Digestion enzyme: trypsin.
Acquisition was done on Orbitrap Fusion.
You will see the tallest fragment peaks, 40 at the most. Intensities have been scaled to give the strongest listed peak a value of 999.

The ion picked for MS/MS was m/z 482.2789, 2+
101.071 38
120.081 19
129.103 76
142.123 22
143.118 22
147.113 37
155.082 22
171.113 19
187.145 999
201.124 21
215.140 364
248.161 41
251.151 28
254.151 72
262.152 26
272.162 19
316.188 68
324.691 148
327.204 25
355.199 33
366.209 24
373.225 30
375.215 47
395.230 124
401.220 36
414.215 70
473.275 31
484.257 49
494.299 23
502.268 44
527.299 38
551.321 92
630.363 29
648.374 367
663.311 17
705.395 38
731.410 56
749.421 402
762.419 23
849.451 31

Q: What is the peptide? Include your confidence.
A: TITPGVFTK
ID confidence: 99%

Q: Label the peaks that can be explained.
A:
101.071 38 ?
120.081 19 Imm-F
129.103 76 y1-18
142.123 22 ?
143.118 22 ?
147.113 37 y1
155.082 22 int(PG)
171.113 19 ?
187.145 999 a2
201.124 21 ?
215.140 364 b2
248.161 41 y2
251.151 28 ?
254.151 72 int(PGV)
262.152 26 ?
272.162 19 ?
316.188 68 b3
324.691 148 y6^2
327.204 25 ?
355.199 33 int(TPGV)
366.209 24 y7-18^2
373.225 30 ?
375.215 47 y7^2
395.230 124 y3
401.220 36 int(PGVF)
414.215 70 ?
473.275 31 prec-18^2
484.257 49 ?
494.299 23 y4
502.268 44 int(PGVFT)
527.299 38 ?
551.321 92 y5
630.363 29 y6-18
648.374 367 y6
663.311 17 ?
705.395 38 ?
731.410 56 y7-18
749.421 402 y7
762.419 23 ?
849.451 31 ?

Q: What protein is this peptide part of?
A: Granzyme G (Gzmg, P13366), residues 225 to 233.

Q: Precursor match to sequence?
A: Expected m/z 482.2791; deviation -0.5 ppm.

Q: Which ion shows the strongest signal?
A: That's a2 at m/z 187.145, in other words the first 2 residues (TI), charge 1+, minus CO.

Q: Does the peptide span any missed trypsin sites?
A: The peptide contains none.